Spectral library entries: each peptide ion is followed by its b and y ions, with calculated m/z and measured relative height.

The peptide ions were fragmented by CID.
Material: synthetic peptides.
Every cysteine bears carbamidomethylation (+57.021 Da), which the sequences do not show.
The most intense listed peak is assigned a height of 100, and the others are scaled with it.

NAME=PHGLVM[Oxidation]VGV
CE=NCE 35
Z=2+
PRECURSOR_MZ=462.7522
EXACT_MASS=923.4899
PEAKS
807.418   26 = b8
750.397   71 = b7
690.385   3 = y7
651.328   74 = b6
633.364   2 = y6
520.280   6 = y5
504.293   47 = b5
421.212   44 = y4
405.224   39 = b4
404.213   100 = b8²⁺
375.702   39 = b7²⁺
326.168   21 = b6²⁺
292.140   1 = b3
274.176   32 = y3
235.119   4 = b2
175.108   29 = y2
//

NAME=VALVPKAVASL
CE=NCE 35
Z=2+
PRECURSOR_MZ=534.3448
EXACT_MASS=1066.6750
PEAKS
897.577   15 = y9
784.493   12 = y8
685.424   100 = y7
484.811   7 = y10²⁺
480.318   1 = b5
468.797   2 = b10²⁺
449.292   7 = y9²⁺
392.750   1 = y8²⁺
383.265   47 = b4
343.216   4 = y7²⁺
284.197   22 = b3
171.113   4 = b2
//

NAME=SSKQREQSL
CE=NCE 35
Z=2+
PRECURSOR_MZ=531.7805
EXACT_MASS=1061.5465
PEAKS
931.459   1 = b8
888.490   10 = y7
844.427   14 = b7
760.395   58 = y6
716.369   19 = b6
632.336   37 = y5
587.326   9 = b5
488.265   27 = y8²⁺
476.235   2 = y4
466.233   46 = b8²⁺
444.749   100 = y7²⁺
431.225   18 = b4
422.717   39 = b7²⁺
358.688   5 = b6²⁺
347.193   6 = y3
316.672   3 = y5²⁺
303.166   8 = b3
219.134   12 = y2
216.116   2 = b4²⁺
175.071   4 = b2
//

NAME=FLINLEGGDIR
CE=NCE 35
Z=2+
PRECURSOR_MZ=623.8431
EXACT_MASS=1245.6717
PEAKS
1099.611   2 = y10
1072.567   5 = b10
986.527   64 = y9
959.483   28 = b9
873.442   83 = y8
844.456   1 = b8
787.435   4 = b7
759.400   33 = y7
730.413   24 = b6
646.315   100 = y6
601.371   36 = b5
550.309   4 = y10²⁺
517.273   70 = y5
493.767   33 = y9²⁺
488.287   21 = b4
460.251   12 = y4
403.230   5 = y3
374.244   14 = b3
288.203   35 = y2
261.160   34 = b2
//

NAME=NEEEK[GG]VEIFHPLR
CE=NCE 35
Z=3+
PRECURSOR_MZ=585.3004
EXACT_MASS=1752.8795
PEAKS
1232.579   2 = b9
1085.511   2 = b8
1010.578   2 = y8
972.427   6 = b7
911.510   10 = y7
843.384   7 = b6
820.426   13 = y12²⁺
790.391   4 = b12²⁺
782.467   10 = y6
755.904   100 = y11²⁺
744.316   6 = b5
733.849   5 = b11²⁺
691.383   20 = y10²⁺
685.323   9 = b10²⁺
669.383   19 = y5
626.862   22 = y9²⁺
616.793   3 = b9²⁺
543.259   15 = b8²⁺
522.315   34 = y4
505.793   19 = y8²⁺
502.178   12 = b4
486.717   13 = b7²⁺
456.259   23 = y7²⁺
422.196   2 = b6²⁺
391.737   23 = y6²⁺
385.256   39 = y3
373.135   12 = b3
372.662   3 = b5²⁺
335.195   7 = y5²⁺
288.203   3 = y2
261.661   10 = y4²⁺
244.093   21 = b2
175.119   3 = y1
//

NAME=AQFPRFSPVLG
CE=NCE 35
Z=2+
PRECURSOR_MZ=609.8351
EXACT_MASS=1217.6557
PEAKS
1030.547   22 = b9
1019.567   8 = y9
872.499   8 = y8
834.426   9 = b7
747.394   2 = b6
600.325   14 = b5
574.317   2 = y10²⁺
572.319   100 = b10²⁺
515.777   22 = b9²⁺
510.287   4 = y9²⁺
472.277   4 = y5
466.243   2 = b8²⁺
385.245   6 = y4
347.171   3 = b3
200.103   4 = b2
189.123   3 = y2
//

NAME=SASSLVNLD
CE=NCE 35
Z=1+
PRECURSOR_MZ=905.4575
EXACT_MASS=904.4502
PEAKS
772.420   100 = b8
747.388   6 = y7
660.356   4 = y6
659.336   14 = b7
573.324   3 = y5
545.293   23 = b6
460.240   5 = y4
446.225   7 = b5
//

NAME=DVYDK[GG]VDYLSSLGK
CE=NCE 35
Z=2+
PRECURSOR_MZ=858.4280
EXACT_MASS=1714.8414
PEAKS
1569.743   2 = b13
1512.722   7 = b12
1501.753   5 = y12
1399.638   3 = b11
1338.690   16 = y11
1312.606   6 = b10
1225.573   14 = b9
1223.663   17 = y10
1112.490   8 = b8
981.525   54 = y9
949.426   13 = b7
882.457   68 = y8
834.399   16 = b6
767.430   33 = y7
751.380   100 = y12²⁺
735.331   13 = b5
700.322   1 = b11²⁺
669.849   17 = y11²⁺
612.335   18 = y10²⁺
604.366   20 = y6
493.193   4 = b4
491.282   27 = y5
404.250   10 = y4
378.166   2 = b3
317.218   3 = y3
//

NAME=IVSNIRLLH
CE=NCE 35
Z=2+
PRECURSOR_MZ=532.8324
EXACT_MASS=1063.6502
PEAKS
951.573   3 = y8
909.588   100 = b8
852.505   99 = y7
796.504   14 = b7
765.473   9 = y6
683.420   7 = b6
651.430   8 = y5
538.346   6 = y4
476.290   35 = y8²⁺
455.298   4 = b8²⁺
426.756   82 = y7²⁺
414.235   4 = b4
398.756   2 = b7²⁺
383.240   5 = y6²⁺
382.245   7 = y3
300.192   3 = b3
269.161   6 = y2
213.160   15 = b2
156.077   20 = y1
//

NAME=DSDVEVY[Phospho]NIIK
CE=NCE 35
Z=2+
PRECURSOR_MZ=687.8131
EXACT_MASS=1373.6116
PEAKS
1228.513   32 = b10
1172.560   5 = y9
1115.429   20 = b9
1057.533   19 = y8
1002.345   5 = b8
958.465   100 = y7
888.302   15 = b7
829.422   77 = y6
730.354   87 = y5
645.273   64 = b6
586.784   35 = y9²⁺
546.204   43 = b5
529.270   6 = y8²⁺
487.324   17 = y4
479.736   8 = y7²⁺
417.162   39 = b4
415.215   5 = y6²⁺
373.281   7 = y3
365.680   1 = y5²⁺
318.093   32 = b3
260.197   10 = y2
//